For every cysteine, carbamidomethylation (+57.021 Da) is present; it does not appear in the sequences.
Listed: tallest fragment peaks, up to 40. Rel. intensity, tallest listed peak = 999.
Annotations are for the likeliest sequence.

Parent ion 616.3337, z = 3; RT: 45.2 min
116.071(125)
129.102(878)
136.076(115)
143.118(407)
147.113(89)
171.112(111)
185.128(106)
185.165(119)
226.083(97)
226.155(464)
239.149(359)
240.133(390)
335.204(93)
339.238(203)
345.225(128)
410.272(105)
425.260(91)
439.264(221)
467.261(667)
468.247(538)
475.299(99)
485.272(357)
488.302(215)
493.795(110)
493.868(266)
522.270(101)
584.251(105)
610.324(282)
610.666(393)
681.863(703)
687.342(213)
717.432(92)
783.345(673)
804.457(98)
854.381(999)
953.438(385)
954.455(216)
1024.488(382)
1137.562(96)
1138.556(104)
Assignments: y(1)-H2O at 129.102, imm Y at 136.076, AV-CO internal at 143.118, y(1) at 147.113, AV internal at 171.112, IA internal at 185.128, PK internal at 226.155, b(2)-H2O at 239.149, b(2)-NH3 at 240.133, PKI internal at 339.238, PKIA internal at 410.272, b(8)-NH3^2 at 439.264, b(4)-H2O at 467.261, b(4)-NH3 at 468.247, b(4) at 485.272, b(9)-H2O^2 at 488.302, y(4) at 584.251, precursor-H2O^3 at 610.324, y(12)^2 at 681.863, y(6) at 783.345, y(7) at 854.381, y(9) at 1024.488, y(10) at 1137.562, y(10) 13C at 1138.556
Suggested sequence: QKLDPKIAVAAQNCYK - confident
Modifications: only the fixed ones
Calculated mass: 1845.9771 Da
Error: +1.2 ppm
Bond coverage: 7 of 15
Taxon: Homo sapiens
Measured neutral mass: 1845.979 Da
Residues whose order the peaks leave open: Q1-D4, P5-K6, A8-V9, A11-Q12, N13-Y15

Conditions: Sample organism: Homo sapiens. The sample: clinical group: acute myeloid leukemia; method: Q Exactive LC-MS/MS. The protein sample was treated with trypsin for digestion. Acquired with HCD fragmentation.